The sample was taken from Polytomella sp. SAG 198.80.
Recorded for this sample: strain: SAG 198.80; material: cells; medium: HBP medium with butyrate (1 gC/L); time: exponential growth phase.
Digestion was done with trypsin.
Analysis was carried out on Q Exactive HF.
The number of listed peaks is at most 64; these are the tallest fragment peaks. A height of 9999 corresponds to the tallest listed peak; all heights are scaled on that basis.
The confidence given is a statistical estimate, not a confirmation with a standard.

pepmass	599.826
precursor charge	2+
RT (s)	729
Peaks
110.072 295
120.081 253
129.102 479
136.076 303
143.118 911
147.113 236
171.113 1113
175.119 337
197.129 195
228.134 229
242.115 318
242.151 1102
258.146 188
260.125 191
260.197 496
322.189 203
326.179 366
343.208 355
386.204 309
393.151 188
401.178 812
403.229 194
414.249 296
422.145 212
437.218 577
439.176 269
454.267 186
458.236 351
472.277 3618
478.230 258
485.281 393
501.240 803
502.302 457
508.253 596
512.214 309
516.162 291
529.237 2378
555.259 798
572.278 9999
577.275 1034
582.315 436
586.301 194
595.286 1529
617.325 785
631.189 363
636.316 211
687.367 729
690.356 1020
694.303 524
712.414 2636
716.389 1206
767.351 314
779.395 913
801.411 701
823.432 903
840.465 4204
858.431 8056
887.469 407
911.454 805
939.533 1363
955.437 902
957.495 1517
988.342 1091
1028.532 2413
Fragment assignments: 129.102 (y(1)-H2O), 143.118 (a(2)), 147.113 (y(1)), 171.113 (b(2)), 228.134 (internal AVG), 242.151 (b(3)), 260.197 (y(2)), 454.267 (y(4)-H2O), 472.277 (y(4)), 687.367 (y(6)), 801.411 (y(7)), 858.431 (y(8)), 957.495 (y(9)), 1028.532 (y(10))
Likeliest peptide: AVAVGNSQPDLK, 0.99
Modified residues: none
Elemental formula: C51H87N15O18
Calculated mass: 1197.6354 Da
Backbone bonds with an ion: 8 of 11
Source protein: Sucrose phosphatase-like domain-containing protein (PPAR00522_LOCUS18702, A0A7S0YPN1)
Protein positions: 472-483
Measured neutral mass: 1197.637 Da
Order not shown by the fragments: A1-V2, S7-Q8, P9-D10
Probably co-isolated: AIHDASIANGQVDVQQK (3+, m/z 598.64): 322.189 (b(3)), 403.229 (y(3)), 437.218 (b(4)), 502.302 (y(4)), 508.253 (b(5)), 595.286 (b(6)), 617.325 (y(5)), 716.389 (y(6))